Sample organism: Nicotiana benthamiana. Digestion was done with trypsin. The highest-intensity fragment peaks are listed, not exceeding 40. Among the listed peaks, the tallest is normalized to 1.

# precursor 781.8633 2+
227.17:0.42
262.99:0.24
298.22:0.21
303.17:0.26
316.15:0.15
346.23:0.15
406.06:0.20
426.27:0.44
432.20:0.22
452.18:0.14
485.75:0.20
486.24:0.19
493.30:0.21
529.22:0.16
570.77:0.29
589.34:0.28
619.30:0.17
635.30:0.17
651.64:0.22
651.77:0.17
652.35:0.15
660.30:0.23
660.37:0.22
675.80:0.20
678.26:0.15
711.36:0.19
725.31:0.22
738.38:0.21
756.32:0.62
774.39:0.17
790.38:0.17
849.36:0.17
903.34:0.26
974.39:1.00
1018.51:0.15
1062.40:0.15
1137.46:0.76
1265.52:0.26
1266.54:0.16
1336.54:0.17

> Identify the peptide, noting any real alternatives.
1. LLAQYAM(ox)DYESSR | 99%

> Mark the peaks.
{"b2": 227.17, "b4": 426.27, "y7(2+)": 452.18, "b5": 589.34, "b6": 660.37, "y12(2+)": 725.31, "y6": 756.32, "b7-17": 790.38, "y7": 903.34, "y8": 974.39, "y9": 1137.46, "y10": 1265.52, "y11": 1336.54}

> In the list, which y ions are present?
y6, y7, y8, y9, y10, y11 and y12.

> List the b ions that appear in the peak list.
b2, b4, b5 and b6.

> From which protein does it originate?
Uncharacterized protein C4F10.09c-like (LOC104244376, A0A1U7YFS4, Nicotiana sylvestris), residues 165 to 177 (other genes whose proteins hold it: 2).